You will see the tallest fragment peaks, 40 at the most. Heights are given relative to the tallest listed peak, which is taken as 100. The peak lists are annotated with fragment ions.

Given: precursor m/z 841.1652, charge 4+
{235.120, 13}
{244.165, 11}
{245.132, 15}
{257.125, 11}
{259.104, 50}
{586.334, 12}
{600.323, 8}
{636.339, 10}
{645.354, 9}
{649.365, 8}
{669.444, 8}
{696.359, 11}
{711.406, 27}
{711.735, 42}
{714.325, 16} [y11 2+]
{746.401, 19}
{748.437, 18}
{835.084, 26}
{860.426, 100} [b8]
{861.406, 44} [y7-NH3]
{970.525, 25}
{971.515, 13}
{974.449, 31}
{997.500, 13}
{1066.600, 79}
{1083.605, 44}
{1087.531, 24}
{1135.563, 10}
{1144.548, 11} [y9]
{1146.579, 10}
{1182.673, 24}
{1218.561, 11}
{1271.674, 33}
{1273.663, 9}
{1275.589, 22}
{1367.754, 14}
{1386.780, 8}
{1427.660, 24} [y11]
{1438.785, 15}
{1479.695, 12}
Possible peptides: {"DRALAAFDPHKADLVWQPWEHLESSWEK": "60%"}
Likely interfering peptide: NSGMPPGAAAIAVLPVTLDTPMNRK (3+, m/z 841.11): 259.104 is b3; 645.354 is y5; 746.401 is y6; 1271.674 is y11

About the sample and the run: Species of origin: Mus musculus. Experimental condition: material: nuclear extract; extract: GFP-trap immunoprecipitate. Proteolytic enzyme: trypsin. Instrument used: Q Exactive HF-X. Fragmentation used: HCD.